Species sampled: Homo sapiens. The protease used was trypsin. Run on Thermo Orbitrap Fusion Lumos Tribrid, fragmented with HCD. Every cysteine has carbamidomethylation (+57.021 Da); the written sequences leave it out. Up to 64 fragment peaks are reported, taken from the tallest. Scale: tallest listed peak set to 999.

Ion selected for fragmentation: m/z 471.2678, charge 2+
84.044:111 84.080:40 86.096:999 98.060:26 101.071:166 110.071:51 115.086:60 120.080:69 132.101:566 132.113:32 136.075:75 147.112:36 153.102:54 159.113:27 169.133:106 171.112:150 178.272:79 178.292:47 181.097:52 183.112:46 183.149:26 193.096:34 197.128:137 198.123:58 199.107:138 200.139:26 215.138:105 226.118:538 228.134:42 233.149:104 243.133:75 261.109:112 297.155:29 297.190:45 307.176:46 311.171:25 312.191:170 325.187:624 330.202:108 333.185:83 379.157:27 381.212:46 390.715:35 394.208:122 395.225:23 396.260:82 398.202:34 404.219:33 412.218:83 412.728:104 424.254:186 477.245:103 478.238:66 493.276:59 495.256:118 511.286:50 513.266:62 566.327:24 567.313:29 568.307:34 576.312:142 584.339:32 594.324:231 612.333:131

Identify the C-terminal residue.
L/I = leucine or isoleucine.

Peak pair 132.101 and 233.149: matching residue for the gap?
A gap of 101.048 fits threonine (T), residue mass 101.048.

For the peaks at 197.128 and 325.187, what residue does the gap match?
gap=128.059; residue=glutamine (Q); residue mass=128.059

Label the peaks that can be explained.
132.101 [y1 +L]; 233.149 [y2 +T]; 330.202 [y3 +P]; 197.128 [b2 +VP]; 325.187 [b3 +Q]; 424.254 [b4 +V]; 511.286 [b5 +S]; 612.333 [b6 +T]; 215.138 [y2-18]; 312.191 [y3-18]; 307.176 [b3-18]; 493.276 [b5-18]; 594.324 [b6-18]; 169.133 [a2]; 297.190 [a3]; 396.260 [a4]; 584.339 [a6]; 171.112 [internal TP-28]; 181.097 [internal TP-18]; 198.123 [internal PQ-28]; 199.107 [internal TP]; 200.139 [internal QV-28]; 226.118 [internal PQ]; 228.134 [internal QV]; 412.218 [internal PQVS]; 513.266 [internal PQVST]; 84.044 [imm Q-17]; 86.096 [imm L/I]; 101.071 [imm Q]

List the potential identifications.
VPQVSTPTL
Chance of being right: 0.99

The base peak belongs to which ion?
m/z 86.096 = imm L/I; the immonium ion of leucine or isoleucine.